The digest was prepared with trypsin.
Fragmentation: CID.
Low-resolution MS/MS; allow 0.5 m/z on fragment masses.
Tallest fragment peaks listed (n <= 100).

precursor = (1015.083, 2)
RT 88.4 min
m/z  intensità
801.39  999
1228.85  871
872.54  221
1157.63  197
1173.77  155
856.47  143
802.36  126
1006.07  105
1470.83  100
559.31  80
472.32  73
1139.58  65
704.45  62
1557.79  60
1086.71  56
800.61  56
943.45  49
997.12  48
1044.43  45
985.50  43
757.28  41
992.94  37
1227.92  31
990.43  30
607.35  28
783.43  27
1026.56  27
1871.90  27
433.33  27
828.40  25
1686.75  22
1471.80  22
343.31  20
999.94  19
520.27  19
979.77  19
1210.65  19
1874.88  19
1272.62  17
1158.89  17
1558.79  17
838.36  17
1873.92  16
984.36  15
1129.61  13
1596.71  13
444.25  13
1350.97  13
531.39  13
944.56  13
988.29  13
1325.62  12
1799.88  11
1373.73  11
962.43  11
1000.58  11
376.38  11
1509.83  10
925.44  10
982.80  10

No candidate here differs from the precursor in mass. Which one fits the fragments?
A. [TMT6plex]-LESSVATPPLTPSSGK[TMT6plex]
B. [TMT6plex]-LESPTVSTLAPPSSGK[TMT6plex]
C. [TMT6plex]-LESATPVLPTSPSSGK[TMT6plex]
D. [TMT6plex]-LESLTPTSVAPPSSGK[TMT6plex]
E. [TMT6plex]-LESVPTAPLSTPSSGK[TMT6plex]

Pick B, [TMT6plex]-LESPTVSTLAPPSSGK[TMT6plex]. Matched b and y ions: 14 for A, 27 for B, 15 for C, 18 for D and 17 for E.

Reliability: 99%
Ions assigned:
433.33: y2
472.32: b2
520.27: y3
559.31: b3
607.35: y4
704.45: y5
757.28: b5
783.43: y6-H2O
801.39: y6
802.36: y6 13C
828.40: a6
856.47: b6
872.54: y7
943.45: b7
944.56: b7 13C
985.50: y8
1006.07: parent-H2O++
1026.56: b8-H2O
1044.43: b8
1086.71: y9
1139.58: b9-H2O
1157.63: b9
1173.77: y10
1228.85: b10
1470.83: y13
1471.80: y13 13C
1509.83: b13
1557.79: y14
1558.79: y14 13C
1686.75: y15